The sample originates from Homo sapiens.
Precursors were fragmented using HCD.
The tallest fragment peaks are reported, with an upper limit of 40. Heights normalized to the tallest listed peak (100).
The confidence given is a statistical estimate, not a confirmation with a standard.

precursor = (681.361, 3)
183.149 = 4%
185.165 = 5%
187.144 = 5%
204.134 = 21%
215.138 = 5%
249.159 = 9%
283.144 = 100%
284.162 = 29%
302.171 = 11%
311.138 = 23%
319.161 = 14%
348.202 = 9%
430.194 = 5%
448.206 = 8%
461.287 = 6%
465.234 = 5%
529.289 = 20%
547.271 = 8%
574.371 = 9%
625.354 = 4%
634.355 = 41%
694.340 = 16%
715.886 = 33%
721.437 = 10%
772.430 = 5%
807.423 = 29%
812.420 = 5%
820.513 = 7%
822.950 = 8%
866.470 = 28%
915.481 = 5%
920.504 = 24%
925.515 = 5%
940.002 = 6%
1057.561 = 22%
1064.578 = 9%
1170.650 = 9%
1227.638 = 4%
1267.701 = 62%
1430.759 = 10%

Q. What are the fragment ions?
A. {"y2": 204.134, "y3": 319.161, "y4": 448.206, "y5": 547.271, "y6": 694.340, "y7": 807.423, "y8": 920.504, "y9": 1057.561, "y9²⁺": 529.289, "y10": 1170.650, "y11": 1267.701, "y11²⁺": 634.355, "y12": 1430.759, "y12²⁺": 715.886, "y13²⁺": 772.430, "y14²⁺": 822.950, "y15²⁺": 866.470, "y16²⁺": 940.002, "b2": 311.138, "y4-H2O": 430.194, "y11-H2O²⁺": 625.354, "a2": 283.144, "internal-TL-CO": 187.144, "internal-TL": 215.138, "internal-STL-H2O": 284.162, "internal-STL": 302.171, "internal-PLH": 348.202, "internal-PLHI": 461.287, "internal-STLY": 465.234, "internal-PLHIL": 574.371, "internal-PLHILF": 721.437}

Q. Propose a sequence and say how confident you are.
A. YFSTLYPLHILFVEDGK
Conf.: 99%

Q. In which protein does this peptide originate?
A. AP-1 complex subunit beta-1 (AP1B1, Q10567), residues 824 to 840.